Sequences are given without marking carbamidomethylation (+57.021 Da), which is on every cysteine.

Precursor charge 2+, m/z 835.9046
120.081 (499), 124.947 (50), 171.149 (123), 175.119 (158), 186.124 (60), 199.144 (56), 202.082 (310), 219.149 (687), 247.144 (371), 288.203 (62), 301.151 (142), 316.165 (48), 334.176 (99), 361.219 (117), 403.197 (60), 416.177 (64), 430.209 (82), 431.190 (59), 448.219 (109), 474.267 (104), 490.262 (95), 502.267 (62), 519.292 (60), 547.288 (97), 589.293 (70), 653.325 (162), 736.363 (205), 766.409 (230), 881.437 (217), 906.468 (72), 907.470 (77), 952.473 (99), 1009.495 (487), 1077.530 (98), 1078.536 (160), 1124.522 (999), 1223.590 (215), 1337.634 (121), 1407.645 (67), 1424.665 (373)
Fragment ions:
120.08  immonium F
175.12  y1
202.08  SN internal
219.15  a2
247.14  b2
301.15  VSN internal
316.17  b3-H2O
334.18  b3
361.22  y3
416.18  SNVD internal
430.21  b4-H2O
431.19  b4-NH3
448.22  b4
490.26  y4
519.29  a5
547.29  b5
653.33  y5
766.41  y6
881.44  y7
952.47  y8
1009.50  y9
1124.52  y10
1223.59  y11
1337.63  y12
1407.65  y13-NH3
1424.67  y13
Likeliest peptide: FVSNVDGADLYESVR (confidence 99%)
Mods: none | Chemical formula: C73H111N19O26 | Monoisotopic mass: 1669.7948 Da | Error: -0.1 ppm | Matched intensity: 83% | Bond coverage: 12 of 14 | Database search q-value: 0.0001 | Neutral mass: 1669.795 Da

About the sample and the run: Digestion enzyme: trypsin. Instrument: Orbitrap Exploris 480, HCD.